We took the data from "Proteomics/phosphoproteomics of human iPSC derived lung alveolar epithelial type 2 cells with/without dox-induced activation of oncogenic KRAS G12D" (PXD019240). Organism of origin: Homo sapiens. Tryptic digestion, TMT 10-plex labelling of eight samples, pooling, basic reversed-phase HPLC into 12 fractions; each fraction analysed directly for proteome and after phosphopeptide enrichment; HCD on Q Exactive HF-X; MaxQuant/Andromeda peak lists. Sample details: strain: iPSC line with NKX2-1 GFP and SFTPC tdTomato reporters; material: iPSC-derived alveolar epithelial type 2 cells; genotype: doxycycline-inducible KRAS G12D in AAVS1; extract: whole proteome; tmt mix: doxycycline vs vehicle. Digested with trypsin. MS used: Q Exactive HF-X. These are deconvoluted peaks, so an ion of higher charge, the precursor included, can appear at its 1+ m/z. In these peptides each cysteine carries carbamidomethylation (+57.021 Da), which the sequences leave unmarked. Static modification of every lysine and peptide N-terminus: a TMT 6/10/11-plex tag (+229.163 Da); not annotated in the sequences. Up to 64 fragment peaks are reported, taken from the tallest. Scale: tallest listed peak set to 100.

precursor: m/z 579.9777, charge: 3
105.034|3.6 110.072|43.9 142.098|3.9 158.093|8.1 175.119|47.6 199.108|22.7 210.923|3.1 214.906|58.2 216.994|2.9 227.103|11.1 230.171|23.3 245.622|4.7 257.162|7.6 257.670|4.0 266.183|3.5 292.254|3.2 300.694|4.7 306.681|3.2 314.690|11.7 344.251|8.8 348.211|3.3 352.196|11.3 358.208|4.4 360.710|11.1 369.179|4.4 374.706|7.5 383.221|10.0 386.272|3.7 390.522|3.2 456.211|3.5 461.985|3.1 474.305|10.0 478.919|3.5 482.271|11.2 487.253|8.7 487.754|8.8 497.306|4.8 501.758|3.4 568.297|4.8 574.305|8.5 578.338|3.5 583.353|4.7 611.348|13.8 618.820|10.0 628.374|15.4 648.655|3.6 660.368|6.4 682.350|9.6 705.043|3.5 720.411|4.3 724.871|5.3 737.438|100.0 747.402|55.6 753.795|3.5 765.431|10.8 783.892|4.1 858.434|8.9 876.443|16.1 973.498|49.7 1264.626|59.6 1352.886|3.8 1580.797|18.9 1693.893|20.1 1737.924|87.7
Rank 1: RQNHPESGEVTVR (prob. 99%)
PTMs: only the fixed ones | Chemical formula: C69[13C]4H121N24[15N]O24 | Mass error: -0.5 ppm | Explained intensity: 74% | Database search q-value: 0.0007 | Measured neutral mass: 1736.911 Da
Explained peaks:
175.119  y_1
474.305  y_4
660.368  y_6
747.402  y_7
876.443  y_8
973.498  y_9
487.253  y_9++
386.272  b_1
257.670  b_2++
628.374  b_3
314.690  b_3++
765.431  b_4
383.221  b_4++
568.297  b_8++
1264.626  b_9
682.350  b_10++
158.093  y_1-NH3
257.162  y_2-NH3
358.208  y_3-NH3
858.434  y_8-H2O
497.306  b_2-NH3
611.348  b_3-NH3
374.706  b_4-NH3++
487.754  b_6-NH3++
737.438  a_4
574.305  precursor-NH3+++
1737.924  precursor
199.108  internal PE-CO
227.103  internal PE
110.072  imm. H
230.171  cleaved tag